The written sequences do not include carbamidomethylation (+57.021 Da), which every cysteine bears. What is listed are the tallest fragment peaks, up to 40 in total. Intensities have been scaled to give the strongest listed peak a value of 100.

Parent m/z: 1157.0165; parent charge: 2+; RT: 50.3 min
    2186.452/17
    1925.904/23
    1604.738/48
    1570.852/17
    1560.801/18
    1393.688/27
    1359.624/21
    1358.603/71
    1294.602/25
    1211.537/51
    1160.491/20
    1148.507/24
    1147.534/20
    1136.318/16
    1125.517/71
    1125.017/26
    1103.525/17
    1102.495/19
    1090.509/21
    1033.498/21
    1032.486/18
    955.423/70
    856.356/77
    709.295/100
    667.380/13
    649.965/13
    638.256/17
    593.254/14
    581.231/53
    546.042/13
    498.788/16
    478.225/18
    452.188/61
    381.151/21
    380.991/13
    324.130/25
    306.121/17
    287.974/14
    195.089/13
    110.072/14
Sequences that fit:
1. ADHGAEGAFVFGGPFLM[Oxidation]DESSR 99%
Mods: oxidation on M17; Molecular formula: C101H145N27O34S; Matched intensity: 72%; Species: Homo sapiens; Neutral mass: 2312.018 Da
Labelled peaks: 478.225 y4 | 593.254 y5 | 1211.537 y11 | 1358.603 y12 | 1604.738 y14 | 324.130 b3 | 381.151 b4 | 452.188 b5 | 581.231 b6 | 638.256 b7 | 709.295 b8 | 856.356 b9 | 955.423 b10 | 1102.495 b11 | 1033.498 y9-CH4SO | 1090.509 y10-CH4SO | 1147.534 y11-CH4SO | 1294.602 y12-CH4SO | 1925.904 y19-CH4SO | 306.121 b3-H2O | 1125.017 p-CH4SO 2+ | 1148.507 p-NH3 2+ | 195.089 int. HG | 110.072 imm(H)

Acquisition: The sample was taken from Homo sapiens. The peptides come from proteins digested with trypsin. Fragmentation method: HCD.